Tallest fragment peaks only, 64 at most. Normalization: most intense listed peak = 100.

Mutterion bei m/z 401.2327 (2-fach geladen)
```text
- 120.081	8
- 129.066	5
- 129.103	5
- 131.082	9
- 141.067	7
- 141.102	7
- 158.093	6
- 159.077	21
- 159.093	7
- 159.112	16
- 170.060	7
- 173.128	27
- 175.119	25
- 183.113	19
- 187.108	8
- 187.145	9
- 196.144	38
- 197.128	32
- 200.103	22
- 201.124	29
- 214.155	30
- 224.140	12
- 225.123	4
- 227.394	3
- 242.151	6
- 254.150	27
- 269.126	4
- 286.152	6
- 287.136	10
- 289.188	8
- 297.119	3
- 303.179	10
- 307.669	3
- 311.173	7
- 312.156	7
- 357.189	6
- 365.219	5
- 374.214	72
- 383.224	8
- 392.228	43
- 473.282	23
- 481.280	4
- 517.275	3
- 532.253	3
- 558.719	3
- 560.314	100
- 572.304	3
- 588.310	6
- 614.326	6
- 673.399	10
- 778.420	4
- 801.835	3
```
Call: QLSVAQR - 99%
Mods: none | Formula: C33H60N12O11 | Theoretical neutral mass: 800.4505 Da | Matched intensity: 66% | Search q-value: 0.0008 | Protein's organism: Escherichia coli | Observed mass: 800.451 Da
What each peak is: 560.314 = y5; 374.214 = y3; 392.228 = parent-H2O(2+); 214.155 = a2; 201.124 = int LS; 173.128 = int LS-CO; 175.119 = y1; 473.282 = y4; 200.103 = int AQ; 183.113 = int LS-H2O; 159.112 = int SV-CO; 224.140 = b2-H2O; 673.399 = y6; 303.179 = y2; 187.108 = int SV; 311.173 = b3-H2O; 312.156 = b3-NH3; 357.189 = y3-NH3; 286.152 = y2-NH3; 158.093 = y1-NH3; 242.151 = b2; 225.123 = b2-NH3; 481.280 = b5-H2O

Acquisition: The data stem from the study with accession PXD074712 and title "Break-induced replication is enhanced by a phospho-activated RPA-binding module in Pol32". Species in the dataset: Escherichia coli and Saccharomyces cerevisiae. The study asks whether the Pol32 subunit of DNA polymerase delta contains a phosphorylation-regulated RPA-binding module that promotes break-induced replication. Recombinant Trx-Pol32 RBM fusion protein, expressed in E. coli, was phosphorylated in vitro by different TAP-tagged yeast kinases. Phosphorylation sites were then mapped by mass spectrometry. Recorded for this sample: material: recombinant Trx-Pol32 RBM (aa 248-264) fusion protein expressed in E. coli; treatment: in vitro kinase reaction with TAP-tagged Rim11. Enzymatic digestion was performed using trypsin. Fragmentation by HCD; spectra measured on Orbitrap Exploris 480.